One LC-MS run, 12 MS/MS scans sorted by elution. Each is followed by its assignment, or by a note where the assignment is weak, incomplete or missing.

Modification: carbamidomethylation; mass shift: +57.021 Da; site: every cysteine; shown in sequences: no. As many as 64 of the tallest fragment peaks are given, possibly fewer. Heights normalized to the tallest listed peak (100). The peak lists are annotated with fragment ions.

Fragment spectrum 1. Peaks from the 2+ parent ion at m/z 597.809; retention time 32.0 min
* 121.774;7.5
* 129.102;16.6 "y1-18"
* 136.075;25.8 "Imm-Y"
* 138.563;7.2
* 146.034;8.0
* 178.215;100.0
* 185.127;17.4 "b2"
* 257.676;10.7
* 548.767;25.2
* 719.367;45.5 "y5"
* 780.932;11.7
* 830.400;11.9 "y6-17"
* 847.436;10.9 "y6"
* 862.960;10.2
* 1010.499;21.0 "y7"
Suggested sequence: LAYQTDNK(+114.04)K
Assignment confidence: 90%
Not ruled out: none found
Modified residues: a diglycine remnant of ubiquitin on K8
Chemical formula: C51H83N15O18
Theoretical neutral mass: 1193.6041 Da
Cleavages seen: 3 of 8
Source protein: Tetratricopeptide repeat protein 19, mitochondrial (TTC19, Q6DKK2)
Position in protein: 125-133
Protein's organism: Homo sapiens

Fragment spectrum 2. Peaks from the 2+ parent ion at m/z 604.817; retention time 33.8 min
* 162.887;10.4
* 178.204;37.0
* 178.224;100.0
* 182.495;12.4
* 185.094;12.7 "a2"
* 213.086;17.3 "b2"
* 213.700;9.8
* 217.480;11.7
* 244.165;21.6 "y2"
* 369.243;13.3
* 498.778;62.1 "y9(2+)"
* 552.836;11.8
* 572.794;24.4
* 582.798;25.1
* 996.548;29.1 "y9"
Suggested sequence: PDPSK(+114.04)SAPAPK
Assignment confidence: 60%
Not ruled out: none found

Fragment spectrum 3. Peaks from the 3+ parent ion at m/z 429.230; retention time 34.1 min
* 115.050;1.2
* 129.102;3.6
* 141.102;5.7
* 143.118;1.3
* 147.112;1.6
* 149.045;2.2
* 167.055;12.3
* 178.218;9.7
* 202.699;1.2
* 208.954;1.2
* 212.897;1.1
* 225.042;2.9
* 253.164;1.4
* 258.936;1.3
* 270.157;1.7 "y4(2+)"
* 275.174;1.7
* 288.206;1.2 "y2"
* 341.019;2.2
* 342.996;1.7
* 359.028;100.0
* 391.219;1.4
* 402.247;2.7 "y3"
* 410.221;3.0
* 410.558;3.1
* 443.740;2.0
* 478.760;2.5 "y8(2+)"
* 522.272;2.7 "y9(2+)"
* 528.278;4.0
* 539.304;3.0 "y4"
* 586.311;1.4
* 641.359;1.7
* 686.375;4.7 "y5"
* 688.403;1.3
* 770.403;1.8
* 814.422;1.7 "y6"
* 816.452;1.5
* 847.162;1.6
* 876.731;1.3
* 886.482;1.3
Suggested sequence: K(+114.04)SAAQFHNLR
Assignment confidence: 90%
Not ruled out: none found
Modified residues: a diglycine remnant of ubiquitin on K1
Chemical formula: C55H88N20O16
Theoretical neutral mass: 1284.6687 Da
Cleavages seen: 7 of 9
Source protein: Pentatricopeptide repeat-containing protein 1, mitochondrial (PTCD1, O75127)
Position in protein: 104-113
Protein's organism: Homo sapiens

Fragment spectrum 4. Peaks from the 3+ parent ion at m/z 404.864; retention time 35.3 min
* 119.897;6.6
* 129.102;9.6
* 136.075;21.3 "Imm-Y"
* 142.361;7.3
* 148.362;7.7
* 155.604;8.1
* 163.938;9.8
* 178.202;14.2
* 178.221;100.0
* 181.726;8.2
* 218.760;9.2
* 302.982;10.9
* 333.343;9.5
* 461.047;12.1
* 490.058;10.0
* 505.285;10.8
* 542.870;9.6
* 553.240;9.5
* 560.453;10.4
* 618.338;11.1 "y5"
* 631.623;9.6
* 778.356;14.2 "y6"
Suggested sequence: YASLCGK(+114.04)SGR
Assignment confidence: 60%
Not ruled out: none found

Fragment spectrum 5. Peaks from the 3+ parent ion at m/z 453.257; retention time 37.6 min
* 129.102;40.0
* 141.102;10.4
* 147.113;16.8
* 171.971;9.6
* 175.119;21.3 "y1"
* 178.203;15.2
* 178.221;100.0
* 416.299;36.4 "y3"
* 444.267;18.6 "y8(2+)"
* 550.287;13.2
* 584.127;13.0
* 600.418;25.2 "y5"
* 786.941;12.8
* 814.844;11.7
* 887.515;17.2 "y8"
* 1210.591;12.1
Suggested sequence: NNK(+114.04)SAEAILKR
Assignment confidence: 90%
Not ruled out: none found
Modified residues: a diglycine remnant of ubiquitin on K3
Chemical formula: C56H100N20O19
Theoretical neutral mass: 1356.7474 Da
Cleavages seen: 4 of 10
Source protein: Rabankyrin-5 (ANKFY1, Q9P2R3)
Position in protein: 849-859
Protein's organism: Homo sapiens

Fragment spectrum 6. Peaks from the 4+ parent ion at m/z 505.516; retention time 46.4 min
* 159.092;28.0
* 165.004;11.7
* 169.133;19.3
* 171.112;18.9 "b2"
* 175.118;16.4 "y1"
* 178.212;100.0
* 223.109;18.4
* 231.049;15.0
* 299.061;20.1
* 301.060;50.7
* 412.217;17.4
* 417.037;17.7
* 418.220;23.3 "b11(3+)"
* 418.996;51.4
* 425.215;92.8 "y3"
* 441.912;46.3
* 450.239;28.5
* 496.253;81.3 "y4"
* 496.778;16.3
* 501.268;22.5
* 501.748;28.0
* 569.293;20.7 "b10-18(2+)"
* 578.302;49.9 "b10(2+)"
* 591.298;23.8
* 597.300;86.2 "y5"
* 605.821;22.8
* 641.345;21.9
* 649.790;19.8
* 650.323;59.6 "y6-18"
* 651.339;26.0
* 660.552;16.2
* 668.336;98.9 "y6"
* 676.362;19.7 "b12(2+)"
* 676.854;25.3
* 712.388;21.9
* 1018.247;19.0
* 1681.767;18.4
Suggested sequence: GIGK(+114.04)DHAKFSPVATASYR
Assignment confidence: 45%
Not ruled out: GIGKDHAK(+114.04)FSPVATASYR 40%
Positional isomers that this scan does not fully resolve.
Source protein: DNA-directed RNA polymerases I and III subunit RPAC1 (POLR1C, O15160)
Position in protein: 217-234
Protein's organism: Homo sapiens

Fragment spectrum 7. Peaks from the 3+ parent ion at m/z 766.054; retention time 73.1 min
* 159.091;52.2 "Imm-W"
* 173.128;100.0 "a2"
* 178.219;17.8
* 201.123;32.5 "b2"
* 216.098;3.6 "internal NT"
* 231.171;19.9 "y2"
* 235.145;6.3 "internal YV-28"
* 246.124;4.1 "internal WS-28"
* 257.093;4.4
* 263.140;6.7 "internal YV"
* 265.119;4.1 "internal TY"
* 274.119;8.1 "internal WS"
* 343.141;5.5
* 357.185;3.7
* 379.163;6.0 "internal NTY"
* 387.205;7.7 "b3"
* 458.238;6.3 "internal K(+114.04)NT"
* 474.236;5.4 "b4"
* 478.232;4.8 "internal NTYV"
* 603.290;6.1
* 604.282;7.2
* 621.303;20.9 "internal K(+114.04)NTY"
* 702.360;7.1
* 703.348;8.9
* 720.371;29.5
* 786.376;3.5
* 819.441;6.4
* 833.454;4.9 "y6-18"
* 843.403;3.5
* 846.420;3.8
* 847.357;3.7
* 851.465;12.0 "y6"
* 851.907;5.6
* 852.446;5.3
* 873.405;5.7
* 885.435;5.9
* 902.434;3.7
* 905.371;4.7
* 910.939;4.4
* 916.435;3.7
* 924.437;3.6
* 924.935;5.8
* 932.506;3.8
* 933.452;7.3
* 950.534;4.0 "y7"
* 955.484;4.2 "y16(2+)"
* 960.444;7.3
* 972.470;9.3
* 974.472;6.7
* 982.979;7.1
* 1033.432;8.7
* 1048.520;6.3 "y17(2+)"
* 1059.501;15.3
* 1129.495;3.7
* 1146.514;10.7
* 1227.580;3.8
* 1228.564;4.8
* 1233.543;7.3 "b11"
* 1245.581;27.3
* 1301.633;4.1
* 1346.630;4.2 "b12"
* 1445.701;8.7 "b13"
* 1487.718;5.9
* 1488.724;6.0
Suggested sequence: TVWSSGDDKEQLVK(+114.04)NTYVL
Assignment confidence: 90%
Not ruled out: none found
Modified residues: a diglycine remnant of ubiquitin on K14
Chemical formula: C101H158N26O35
Theoretical neutral mass: 2295.1383 Da
Cleavages seen: 7 of 18
Source protein: Kunitz-type protease inhibitor 2 (SPINT2, O43291)
Position in protein: 234-252
Protein's organism: Homo sapiens

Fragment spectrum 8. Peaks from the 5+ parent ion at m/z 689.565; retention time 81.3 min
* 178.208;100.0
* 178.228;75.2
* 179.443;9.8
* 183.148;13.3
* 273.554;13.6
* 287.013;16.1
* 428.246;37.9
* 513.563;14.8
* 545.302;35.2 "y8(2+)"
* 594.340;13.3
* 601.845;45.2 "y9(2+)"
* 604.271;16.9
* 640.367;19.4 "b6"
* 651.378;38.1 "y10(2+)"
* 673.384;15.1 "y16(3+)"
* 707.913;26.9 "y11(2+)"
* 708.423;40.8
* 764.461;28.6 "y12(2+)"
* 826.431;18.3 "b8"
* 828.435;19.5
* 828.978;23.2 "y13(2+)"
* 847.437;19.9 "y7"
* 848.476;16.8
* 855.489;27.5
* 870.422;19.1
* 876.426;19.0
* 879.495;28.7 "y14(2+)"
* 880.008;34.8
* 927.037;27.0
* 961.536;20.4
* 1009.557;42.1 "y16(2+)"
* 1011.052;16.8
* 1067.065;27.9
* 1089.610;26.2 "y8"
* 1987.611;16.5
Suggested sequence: SPLQTIGEEQTQNPYTELLVLK(+114.04)AHHDIVR
Assignment confidence: 90%
Not ruled out: none found
Modified residues: a diglycine remnant of ubiquitin on K22
Chemical formula: C151H243N43O49
Theoretical neutral mass: 3442.7845 Da
Cleavages seen: 11 of 28
Source protein: WD repeat-containing protein 41 (WDR41, Q9HAD4)
Position in protein: 19-47
Protein's organism: Homo sapiens

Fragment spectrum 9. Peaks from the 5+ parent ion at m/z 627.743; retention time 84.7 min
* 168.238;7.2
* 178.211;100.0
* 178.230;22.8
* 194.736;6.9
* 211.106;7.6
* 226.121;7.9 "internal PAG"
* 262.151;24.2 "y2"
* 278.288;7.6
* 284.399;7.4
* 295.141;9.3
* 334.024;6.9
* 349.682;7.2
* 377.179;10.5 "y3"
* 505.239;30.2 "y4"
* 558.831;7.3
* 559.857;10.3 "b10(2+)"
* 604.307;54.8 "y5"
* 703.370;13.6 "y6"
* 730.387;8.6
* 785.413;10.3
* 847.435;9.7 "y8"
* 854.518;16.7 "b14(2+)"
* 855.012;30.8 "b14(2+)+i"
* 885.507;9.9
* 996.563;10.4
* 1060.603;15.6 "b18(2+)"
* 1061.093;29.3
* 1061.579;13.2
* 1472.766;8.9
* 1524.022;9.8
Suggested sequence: LKPVHGLIFLFKWQPGEEPAGSVVQDSR
Assignment confidence: 90%
Not ruled out: none found
Modified residues: none
Chemical formula: C146H224N38O39
Theoretical neutral mass: 3133.6713 Da
Cleavages seen: 9 of 27
Source protein: Ubiquitin carboxyl-terminal hydrolase isozyme L5 (UCHL5, Q9Y5K5)
Position in protein: 46-73
Protein's organism: Homo sapiens

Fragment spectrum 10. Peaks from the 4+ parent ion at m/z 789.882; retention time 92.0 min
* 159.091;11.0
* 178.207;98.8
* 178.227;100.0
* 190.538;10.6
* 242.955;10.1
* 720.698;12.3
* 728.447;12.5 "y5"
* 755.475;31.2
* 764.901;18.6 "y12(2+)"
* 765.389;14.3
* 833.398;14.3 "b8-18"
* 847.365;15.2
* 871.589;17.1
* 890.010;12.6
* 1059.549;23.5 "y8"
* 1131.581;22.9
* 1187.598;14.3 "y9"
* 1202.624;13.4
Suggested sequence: VMYVEGTAVVMGFEDPMLQTDDTPIK(+114.04)R
Assignment confidence: 60%
Not ruled out: none found

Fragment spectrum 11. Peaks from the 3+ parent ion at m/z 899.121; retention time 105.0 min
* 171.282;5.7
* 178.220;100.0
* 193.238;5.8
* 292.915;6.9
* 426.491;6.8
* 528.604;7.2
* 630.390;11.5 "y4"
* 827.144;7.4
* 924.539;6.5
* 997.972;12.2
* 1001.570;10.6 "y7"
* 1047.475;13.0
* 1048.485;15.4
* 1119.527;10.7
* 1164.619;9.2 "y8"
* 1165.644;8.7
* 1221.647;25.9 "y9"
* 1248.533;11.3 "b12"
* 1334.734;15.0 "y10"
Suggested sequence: VGQTAFDVADEDILGYLEELQK(+114.04)K
Assignment confidence: 90%
Not ruled out: none found
Modified residues: a diglycine remnant of ubiquitin on K22
Chemical formula: C119H187N29O42
Theoretical neutral mass: 2694.3388 Da
Cleavages seen: 6 of 22
Source protein: Protein phosphatase 1 regulatory subunit 12A (PPP1R12A, O14974)
Position in protein: 264-286
Protein's organism: Homo sapiens

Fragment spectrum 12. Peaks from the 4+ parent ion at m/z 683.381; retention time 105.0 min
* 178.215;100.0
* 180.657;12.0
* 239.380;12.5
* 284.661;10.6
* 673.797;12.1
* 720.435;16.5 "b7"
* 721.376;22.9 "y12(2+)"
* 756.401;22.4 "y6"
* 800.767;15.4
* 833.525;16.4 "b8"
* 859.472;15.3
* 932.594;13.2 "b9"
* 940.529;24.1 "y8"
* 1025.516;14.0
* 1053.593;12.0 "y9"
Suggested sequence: VLLHSLGLVGNSVCDILLALHTETR
Assignment confidence: 90%
Not ruled out: none found
Modified residues: only the fixed ones
Chemical formula: C120H204N34O36S
Theoretical neutral mass: 2729.4898 Da
Cleavages seen: 7 of 24
Source protein: Midasin (MDN1, Q9NU22)
Position in protein: 2328-2352
Protein's organism: Homo sapiens

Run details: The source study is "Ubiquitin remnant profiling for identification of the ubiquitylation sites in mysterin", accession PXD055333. Biological source: Homo sapiens. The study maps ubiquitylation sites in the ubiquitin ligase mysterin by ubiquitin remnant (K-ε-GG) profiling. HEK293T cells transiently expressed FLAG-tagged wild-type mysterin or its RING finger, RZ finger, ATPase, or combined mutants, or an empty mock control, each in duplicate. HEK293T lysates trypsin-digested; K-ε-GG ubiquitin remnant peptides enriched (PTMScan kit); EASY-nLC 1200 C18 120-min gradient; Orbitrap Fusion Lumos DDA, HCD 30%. Sample conditions: strain: HEK293T; material: cells; genotype: mysterin RING finger and RZ finger mutant (H4014N/H4509A) overexpression; extract: K-ε-GG ubiquitin remnant peptide enrichment. For digestion, trypsin was used. Instrument used: Orbitrap Fusion Lumos. Fragmentation used: HCD.